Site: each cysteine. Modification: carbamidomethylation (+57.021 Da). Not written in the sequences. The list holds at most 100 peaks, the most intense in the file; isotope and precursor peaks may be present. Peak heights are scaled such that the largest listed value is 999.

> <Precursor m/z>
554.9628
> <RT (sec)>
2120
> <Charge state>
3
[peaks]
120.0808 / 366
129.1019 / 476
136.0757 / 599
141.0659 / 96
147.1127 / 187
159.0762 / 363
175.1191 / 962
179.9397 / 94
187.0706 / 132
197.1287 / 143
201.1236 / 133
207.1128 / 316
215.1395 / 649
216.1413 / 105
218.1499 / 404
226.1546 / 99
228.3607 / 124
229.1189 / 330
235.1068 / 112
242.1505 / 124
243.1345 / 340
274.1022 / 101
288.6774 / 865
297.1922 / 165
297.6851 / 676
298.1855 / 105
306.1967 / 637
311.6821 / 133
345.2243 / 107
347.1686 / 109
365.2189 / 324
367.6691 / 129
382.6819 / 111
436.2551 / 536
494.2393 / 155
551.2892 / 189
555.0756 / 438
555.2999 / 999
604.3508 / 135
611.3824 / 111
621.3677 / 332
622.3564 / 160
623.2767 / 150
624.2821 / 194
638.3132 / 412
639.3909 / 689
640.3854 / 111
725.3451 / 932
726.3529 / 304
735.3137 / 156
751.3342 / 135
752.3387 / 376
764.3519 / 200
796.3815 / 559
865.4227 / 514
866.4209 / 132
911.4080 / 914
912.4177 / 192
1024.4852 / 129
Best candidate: PKLNSVIDASSDAFAK
Confidence in the match: very strong
Modifications: none | Molecular formula: C73H119N19O25 | Bond coverage: 10 of 15 | Taxon: Caulobacter vibrioides | Order not shown by the fragments: P1-K2, L3-V6, S11-D12
Identified fragments: 120.08: imm. F | 129.10: y1-H2O | 147.11: y1 | 201.12: y2-NH3 | 218.15: y2 | 226.15: b2 | 274.10: int. DAS | 311.68: b6-NH3^2 | 365.22: y3 | 436.26: y4 | 621.37: b6-H2O | 622.36: b6-NH3 | 638.31: y6 | 725.35: y7 | 726.35: y7 isotope | 796.38: y8 | 911.41: y9 | 912.42: y9 isotope | 1024.49: y10

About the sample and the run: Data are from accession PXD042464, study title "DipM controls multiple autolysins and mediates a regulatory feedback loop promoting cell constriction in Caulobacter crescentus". Organism: Caulobacter vibrioides. The proteins were cleaved with trypsin. Instrument and fragmentation method: Q Exactive Plus, HCD.